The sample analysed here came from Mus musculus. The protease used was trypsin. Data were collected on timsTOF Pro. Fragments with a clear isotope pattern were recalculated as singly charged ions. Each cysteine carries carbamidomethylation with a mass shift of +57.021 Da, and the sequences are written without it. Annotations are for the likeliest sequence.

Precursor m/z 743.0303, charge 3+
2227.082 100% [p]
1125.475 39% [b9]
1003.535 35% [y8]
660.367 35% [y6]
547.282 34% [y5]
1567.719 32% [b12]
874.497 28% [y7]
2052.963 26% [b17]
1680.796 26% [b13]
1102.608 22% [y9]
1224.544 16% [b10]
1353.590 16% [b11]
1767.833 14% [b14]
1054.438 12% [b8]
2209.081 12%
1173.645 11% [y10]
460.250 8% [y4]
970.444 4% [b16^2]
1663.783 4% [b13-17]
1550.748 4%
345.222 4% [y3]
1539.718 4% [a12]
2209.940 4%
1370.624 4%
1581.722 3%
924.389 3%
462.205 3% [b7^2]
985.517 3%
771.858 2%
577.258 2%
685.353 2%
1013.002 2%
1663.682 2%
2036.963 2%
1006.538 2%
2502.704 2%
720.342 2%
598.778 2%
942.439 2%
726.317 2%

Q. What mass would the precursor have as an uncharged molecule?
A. 2226.069 Da, which is the difference m/z − 1.00728 multiplied by 3.

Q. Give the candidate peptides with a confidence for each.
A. WLHNEDQMAVEK[hydroxyisobutyryl]LSDGIR
Probability: 0.90

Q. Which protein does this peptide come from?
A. Transaldolase (Taldo1, Q93092), residues 296 to 313.

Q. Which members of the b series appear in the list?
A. b7, b8, b9, b10, b11, b12, b13, b14, b16 and b17.